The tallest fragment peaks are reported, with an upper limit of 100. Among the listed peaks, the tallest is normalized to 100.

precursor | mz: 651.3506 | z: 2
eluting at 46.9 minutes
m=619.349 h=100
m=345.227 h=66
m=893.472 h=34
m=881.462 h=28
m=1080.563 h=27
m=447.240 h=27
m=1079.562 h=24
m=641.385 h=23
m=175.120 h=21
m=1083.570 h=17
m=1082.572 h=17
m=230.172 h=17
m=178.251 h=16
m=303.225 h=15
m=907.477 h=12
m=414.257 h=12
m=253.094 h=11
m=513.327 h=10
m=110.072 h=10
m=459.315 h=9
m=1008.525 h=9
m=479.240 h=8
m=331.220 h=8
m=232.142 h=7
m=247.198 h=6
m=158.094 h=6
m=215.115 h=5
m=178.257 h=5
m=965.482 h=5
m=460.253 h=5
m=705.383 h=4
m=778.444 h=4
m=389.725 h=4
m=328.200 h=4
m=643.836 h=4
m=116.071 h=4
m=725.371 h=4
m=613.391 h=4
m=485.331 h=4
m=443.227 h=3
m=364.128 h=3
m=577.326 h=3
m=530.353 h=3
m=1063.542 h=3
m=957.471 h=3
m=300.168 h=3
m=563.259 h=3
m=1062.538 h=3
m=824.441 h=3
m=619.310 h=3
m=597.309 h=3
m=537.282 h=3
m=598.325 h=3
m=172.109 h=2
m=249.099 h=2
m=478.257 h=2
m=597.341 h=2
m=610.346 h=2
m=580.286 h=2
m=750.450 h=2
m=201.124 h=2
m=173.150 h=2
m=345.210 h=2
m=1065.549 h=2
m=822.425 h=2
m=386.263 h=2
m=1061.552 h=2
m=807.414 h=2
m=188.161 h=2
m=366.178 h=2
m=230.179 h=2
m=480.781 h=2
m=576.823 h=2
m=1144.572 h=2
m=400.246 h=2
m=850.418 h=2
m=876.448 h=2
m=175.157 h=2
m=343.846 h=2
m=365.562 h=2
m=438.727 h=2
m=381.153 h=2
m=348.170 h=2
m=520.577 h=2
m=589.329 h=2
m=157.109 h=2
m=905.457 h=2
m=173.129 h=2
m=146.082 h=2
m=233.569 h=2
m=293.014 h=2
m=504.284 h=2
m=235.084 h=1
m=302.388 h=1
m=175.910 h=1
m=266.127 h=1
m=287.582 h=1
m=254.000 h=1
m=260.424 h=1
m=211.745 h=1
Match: [+229.1629]-TM[+15.9949]VQHDIGR, probability 0.99
Modified residues: a TMT 6/10/11-plex tag on the N-terminus and oxidation on M2
Molecular formula: C51[13C]4H93N16[15N]O17S
Backbone bonds with an ion: 8 of 8
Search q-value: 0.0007
Source protein: Polynucleotide adenylyltransferase region (Dhaf_3428, B8FPL4)
Matched peaks:
175.120,y1
232.142,y2
345.227,y3
460.253,y4
597.309,y5
725.371,y6
824.441,y7
331.220,b1
478.257,b2
577.326,b3
705.383,b4
957.471,b6
479.240,b6++
157.109,y1-H2O
158.094,y1-NH3
215.115,y2-NH3
328.200,y3-NH3
443.227,y4-NH3
580.286,y5-NH3
807.414,y7-NH3
907.477,y8-CH4SO
414.257,b2-CH4SO
513.327,b3-CH4SO
641.385,b4-CH4SO
778.444,b5-CH4SO
893.472,b6-CH4SO
303.225,a1
619.349,precursor-CH4SO++
366.178,internal HDI
381.153,internal QHD
110.072,imm H
230.172,tag ion

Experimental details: In terms of species, the sample is from Desulfitobacterium hafniense DCB-2. Sample conditions: strain: DCB-2; material: cells; extract: OFF-Gel peptide fraction; fraction: 10. The proteins were cleaved with trypsin. Mass spectrometer: Orbitrap Fusion Lumos. Fragmentation method: HCD.